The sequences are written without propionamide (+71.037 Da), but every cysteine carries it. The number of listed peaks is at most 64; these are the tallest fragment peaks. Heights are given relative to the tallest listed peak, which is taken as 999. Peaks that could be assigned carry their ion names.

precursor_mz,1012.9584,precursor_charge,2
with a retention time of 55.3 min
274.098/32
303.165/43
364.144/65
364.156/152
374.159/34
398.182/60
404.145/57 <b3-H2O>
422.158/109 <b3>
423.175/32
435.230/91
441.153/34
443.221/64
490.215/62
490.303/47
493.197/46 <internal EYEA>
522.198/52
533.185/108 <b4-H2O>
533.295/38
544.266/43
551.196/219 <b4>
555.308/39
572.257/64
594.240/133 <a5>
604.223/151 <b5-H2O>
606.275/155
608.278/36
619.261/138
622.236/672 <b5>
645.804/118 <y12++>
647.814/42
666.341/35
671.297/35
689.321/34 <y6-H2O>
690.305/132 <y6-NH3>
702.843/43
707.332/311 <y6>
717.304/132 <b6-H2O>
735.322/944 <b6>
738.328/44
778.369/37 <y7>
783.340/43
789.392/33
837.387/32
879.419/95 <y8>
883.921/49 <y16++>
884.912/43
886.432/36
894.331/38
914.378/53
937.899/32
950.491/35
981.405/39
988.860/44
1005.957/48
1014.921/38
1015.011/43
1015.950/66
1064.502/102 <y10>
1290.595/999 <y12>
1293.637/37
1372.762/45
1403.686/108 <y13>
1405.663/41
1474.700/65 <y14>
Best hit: EEYEALPEGQTASWDTAK
Match probability: 0.99
Modified residues: none
Formula: C88H129N21O34
Calculated monoisotopic mass: 2023.9011 Da
Mass error: +0.6 ppm
Matched intensity: 67%
Bond coverage: 9 of 17
Measured neutral mass: 2023.902 Da

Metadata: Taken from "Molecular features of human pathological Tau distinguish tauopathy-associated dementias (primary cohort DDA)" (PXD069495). Organism of origin: Homo sapiens. Sample conditions: material: cerebral cortex; clinical group: chronic traumatic encephalopathy; extract: sarkosyl-insoluble fraction. Peptides were generated by digestion with trypsin. For these measurements the instrument was timsTOF Pro.